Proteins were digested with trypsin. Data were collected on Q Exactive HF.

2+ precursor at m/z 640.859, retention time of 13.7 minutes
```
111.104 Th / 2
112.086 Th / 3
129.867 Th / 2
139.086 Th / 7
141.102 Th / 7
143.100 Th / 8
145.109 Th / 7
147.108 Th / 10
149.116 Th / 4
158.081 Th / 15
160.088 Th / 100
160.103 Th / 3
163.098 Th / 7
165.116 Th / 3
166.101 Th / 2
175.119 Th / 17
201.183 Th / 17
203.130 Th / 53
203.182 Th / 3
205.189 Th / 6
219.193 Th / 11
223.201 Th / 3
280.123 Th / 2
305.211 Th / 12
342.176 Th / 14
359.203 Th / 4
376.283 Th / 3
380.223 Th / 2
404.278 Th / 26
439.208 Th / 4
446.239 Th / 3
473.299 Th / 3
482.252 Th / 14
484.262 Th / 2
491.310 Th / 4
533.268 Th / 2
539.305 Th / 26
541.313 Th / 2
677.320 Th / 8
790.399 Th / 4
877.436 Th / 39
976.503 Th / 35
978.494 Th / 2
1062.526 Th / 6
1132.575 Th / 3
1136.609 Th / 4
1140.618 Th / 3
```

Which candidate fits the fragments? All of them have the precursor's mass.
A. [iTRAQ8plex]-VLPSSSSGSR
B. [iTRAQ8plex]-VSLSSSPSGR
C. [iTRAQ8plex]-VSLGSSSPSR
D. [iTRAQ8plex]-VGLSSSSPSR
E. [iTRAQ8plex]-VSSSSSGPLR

The answer is C, [iTRAQ8plex]-VSLGSSSPSR.

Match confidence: 0.99
Fragment matches: y1 at 175.119 | y3 at 359.203 | y4 at 446.239 | y5 at 533.268 | y7 at 677.320 | y8 at 790.399 | y9 at 877.436 | b1 at 404.278 | b2 at 491.310 | y3-NH3 at 342.176 | b2-H2O at 473.299 | a1 at 376.283 | imm R-NH3 at 112.086 | intact tag at 305.211